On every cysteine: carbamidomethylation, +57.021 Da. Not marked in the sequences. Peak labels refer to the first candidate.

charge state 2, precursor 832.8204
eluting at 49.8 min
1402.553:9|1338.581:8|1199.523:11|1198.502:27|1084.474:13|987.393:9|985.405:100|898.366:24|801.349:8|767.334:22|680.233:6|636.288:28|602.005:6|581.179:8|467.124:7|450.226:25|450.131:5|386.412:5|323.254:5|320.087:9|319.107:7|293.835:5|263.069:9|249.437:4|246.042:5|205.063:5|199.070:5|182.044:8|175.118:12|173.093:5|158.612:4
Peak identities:
- y1, 175.118
- b2-CH4SO, 199.070
- internal-M[+15.9949]G, 205.063
- b2, 263.069
- internal-GM[+15.9949]N, 319.107
- b3, 320.087
- y4, 450.226
- b4, 467.124
- b5, 581.179
- y6, 636.288
- b6, 680.233
- y7, 767.334
- y8, 898.366
- y9, 985.405
- y10, 1084.474
- y11, 1198.502
- y13, 1402.553
Putative IDs:
- DM[+15.9949]GM[+15.9949]NVSMMADSTSR (prob. 99%)
Mods: oxidation on M2 and oxidation on M4 | Elemental formula: C61H105N19O27S4 | Precursor mass error: -2.9 ppm | Matched intensity: 78% | Bond coverage: 10 of 14 | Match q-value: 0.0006 | Neutral mass: 1663.626 Da

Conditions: Proteolytic enzyme: trypsin. The instrument was Q Exactive, and the fragmentation method was HCD.